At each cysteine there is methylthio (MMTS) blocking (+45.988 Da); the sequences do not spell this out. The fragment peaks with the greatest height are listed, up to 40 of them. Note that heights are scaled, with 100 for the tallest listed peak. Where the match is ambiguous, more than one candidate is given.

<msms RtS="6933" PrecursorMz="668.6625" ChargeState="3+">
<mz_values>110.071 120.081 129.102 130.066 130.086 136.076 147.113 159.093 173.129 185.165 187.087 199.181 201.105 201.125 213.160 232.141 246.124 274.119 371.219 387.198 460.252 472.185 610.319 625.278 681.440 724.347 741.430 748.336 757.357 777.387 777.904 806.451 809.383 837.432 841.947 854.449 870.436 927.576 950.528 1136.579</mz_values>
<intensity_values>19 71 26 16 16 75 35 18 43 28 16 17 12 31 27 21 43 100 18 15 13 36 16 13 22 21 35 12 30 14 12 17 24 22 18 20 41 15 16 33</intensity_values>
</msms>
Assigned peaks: 129.102 (y1-H2O); 130.086 (y1-NH3); 136.076 (Imm-Y); 147.113 (y1); 159.093 (Imm-W); 246.124 (a2); 274.119 (b2); 387.198 (b3); 472.185 (internal PMGAD); 610.319 (y5); 757.357 (y6); 777.387 (y14-CH4SO 2+); 809.383 (y14 2+); 870.436 (y7)
Shortlist:
1. SWLPMGADYIIM[Oxidation]NYSVK 0.90
Formula: C92H138N20O26S2; Mass error: +6.2 ppm; Explained intensity: 46%; Bond coverage: 6 of 16; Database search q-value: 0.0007; Protein: StAR-related lipid transfer domain containing 10 (Stard10, Q5BJN1); Protein positions: 210-226; Neutral mass: 2002.966 Da; Order not fixed by the main ion series: S1-W2, P4-I10, N13-V16

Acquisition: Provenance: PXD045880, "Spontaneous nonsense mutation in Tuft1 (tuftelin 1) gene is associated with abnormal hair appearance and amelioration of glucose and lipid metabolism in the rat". The origin of the sample is Rattus norvegicus. Sample conditions: strain: BXH6 recombinant inbred; material: liver; genotype: Tuft1 nonsense mutant. The proteins had been digested by trypsin. The mass spectrometer used was Orbitrap Exploris 480, with HCD as the fragmentation method.